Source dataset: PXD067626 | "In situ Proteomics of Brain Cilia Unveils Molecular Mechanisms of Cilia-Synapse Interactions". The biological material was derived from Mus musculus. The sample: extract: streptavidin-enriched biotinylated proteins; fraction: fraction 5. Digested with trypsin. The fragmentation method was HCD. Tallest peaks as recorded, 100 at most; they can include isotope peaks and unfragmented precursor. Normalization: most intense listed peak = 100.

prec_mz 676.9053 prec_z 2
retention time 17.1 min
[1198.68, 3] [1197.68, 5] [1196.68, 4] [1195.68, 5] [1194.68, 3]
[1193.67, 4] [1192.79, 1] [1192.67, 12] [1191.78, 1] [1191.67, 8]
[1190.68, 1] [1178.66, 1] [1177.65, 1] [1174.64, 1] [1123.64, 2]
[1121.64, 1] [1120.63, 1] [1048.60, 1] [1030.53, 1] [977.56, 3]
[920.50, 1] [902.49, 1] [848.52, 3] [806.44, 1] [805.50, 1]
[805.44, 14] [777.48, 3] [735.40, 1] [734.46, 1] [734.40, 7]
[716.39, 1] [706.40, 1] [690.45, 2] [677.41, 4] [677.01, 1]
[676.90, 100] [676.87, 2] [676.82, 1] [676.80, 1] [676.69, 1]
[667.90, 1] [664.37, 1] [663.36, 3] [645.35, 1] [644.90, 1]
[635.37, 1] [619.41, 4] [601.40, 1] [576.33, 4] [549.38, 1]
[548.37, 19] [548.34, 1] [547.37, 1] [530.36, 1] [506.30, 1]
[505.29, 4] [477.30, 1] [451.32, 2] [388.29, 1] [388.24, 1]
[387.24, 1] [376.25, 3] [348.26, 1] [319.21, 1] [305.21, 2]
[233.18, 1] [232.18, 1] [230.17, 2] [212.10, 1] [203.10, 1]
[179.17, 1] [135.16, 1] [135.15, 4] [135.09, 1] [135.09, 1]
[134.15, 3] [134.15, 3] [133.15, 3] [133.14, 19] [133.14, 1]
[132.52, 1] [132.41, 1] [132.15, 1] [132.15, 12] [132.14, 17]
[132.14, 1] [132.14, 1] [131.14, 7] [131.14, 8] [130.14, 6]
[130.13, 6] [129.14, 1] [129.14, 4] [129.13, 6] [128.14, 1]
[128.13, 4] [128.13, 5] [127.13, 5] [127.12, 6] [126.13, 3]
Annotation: 451.32 y1 | 548.37 y2 | 619.41 y3 | 777.48 y5 | 848.52 y6 | 977.56 y7 | 376.25 b1 | 505.29 b2 | 576.33 b3 | 734.40 b5 | 805.44 b6 | 902.49 b7 | 530.36 y2-H2O | 601.40 y3-H2O | 716.39 b5-H2O | 348.26 a1 | 477.30 a2 | 706.40 a5 | 667.90 parent-H2O^2 | 676.90 parent^2 | 305.21 cleaved tag | 126.13 reporter | 127.12 reporter | 127.13 reporter | 128.13 reporter | 128.13 reporter | 128.14 reporter | 129.13 reporter | 129.14 reporter | 129.14 reporter | 130.13 reporter | 130.14 reporter | 131.14 reporter | 131.14 reporter | 132.14 reporter | 132.14 reporter | 132.14 reporter | 132.15 reporter | 132.15 reporter | 133.14 reporter | 133.14 reporter | 133.15 reporter | 134.15 reporter | 134.15 reporter | 135.15 reporter | 135.16 reporter | 506.30 b2+i | 549.38 y2+i | 677.41 parent^2+i | 735.40 b5+i | 806.44 b6+i
Matches:
- [TMTpro]-AEAASAPK[TMTpro] | 0.75
Precursor neutral mass: 1351.796 Da